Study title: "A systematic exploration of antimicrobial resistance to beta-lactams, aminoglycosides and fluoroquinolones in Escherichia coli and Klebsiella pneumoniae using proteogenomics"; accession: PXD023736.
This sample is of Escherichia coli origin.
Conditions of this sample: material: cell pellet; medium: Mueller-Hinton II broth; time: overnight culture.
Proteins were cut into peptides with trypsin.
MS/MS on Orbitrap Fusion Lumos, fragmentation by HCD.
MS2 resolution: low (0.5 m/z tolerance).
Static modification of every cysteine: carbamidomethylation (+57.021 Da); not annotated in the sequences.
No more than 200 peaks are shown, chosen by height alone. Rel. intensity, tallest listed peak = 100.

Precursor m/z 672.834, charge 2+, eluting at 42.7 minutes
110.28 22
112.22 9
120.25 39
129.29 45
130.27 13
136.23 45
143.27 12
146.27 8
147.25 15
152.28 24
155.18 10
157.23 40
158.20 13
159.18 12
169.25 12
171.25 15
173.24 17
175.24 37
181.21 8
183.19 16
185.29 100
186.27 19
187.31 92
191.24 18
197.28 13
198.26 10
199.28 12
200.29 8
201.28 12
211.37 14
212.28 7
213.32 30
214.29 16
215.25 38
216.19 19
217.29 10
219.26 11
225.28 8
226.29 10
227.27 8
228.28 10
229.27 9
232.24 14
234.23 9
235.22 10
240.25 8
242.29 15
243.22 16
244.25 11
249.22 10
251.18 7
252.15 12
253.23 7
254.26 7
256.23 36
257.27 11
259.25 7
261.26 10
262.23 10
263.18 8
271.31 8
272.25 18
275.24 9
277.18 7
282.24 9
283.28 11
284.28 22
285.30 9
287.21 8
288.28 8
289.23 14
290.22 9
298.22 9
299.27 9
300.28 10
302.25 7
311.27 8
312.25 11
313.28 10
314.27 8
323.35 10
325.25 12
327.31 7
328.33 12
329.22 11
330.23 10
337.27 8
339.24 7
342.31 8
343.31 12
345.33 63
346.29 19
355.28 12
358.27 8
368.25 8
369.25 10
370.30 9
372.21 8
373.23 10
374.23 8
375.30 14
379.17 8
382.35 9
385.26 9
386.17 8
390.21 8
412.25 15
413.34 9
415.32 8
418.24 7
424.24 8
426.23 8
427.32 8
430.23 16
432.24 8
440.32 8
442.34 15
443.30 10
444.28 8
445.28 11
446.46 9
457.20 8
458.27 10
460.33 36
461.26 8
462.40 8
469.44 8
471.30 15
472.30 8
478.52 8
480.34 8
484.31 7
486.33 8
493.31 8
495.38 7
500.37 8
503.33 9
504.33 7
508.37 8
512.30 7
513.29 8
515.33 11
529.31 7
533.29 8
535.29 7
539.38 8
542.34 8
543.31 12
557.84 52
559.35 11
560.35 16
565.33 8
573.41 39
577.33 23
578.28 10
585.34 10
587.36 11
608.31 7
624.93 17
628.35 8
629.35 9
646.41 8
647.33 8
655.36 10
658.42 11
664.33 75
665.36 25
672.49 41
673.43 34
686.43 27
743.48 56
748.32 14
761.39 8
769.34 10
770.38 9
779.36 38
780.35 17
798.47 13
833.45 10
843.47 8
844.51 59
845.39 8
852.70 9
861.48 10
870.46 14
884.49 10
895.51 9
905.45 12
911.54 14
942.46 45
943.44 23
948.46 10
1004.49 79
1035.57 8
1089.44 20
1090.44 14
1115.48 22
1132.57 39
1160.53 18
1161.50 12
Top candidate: LAAFYDSPTGFR [99%]
Modifications: none
Share of listed intensity explained: 23%
Backbone bonds with an ion: 9 of 11
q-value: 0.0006
Protein's organism: Escherichia coli
Precursor neutral mass: 1343.653 Da
Stretches of unproven order: L1-A2, G10-F11
Fragment annotation:
| m/z | ion |
|---|---|
| 185.29 | b2 |
| 664.33 | y6 |
| 942.46 | y8 |
| 136.23 | imm(Y) |
| 157.23 | a2 or y1-18 |
| 120.25 | imm(F) |
| 779.36 | y7 |
| 175.24 | y1 |
| 256.23 | b3 |
| 665.36 | y6 M+1 |
| 577.33 | y5 |
| 943.44 | y8 M+1 |
| 1089.44 | y9 |
| 1160.53 | y10 |
| 780.35 | y7 M+1 |
| 560.35 | y5-17 |
| 375.30 | a4 |
| 1090.44 | y9 M+1 |
| 1161.50 | y10 M+1 |
| 559.35 | y5-18 |
| 948.46 | b9-18 |
| 228.28 | a3 |
| 578.28 | y5 M+1 |
| 385.26 | b4-18 |
| 480.34 | y4 |
| 646.41 | y6-18 |
| 379.17 | y3 |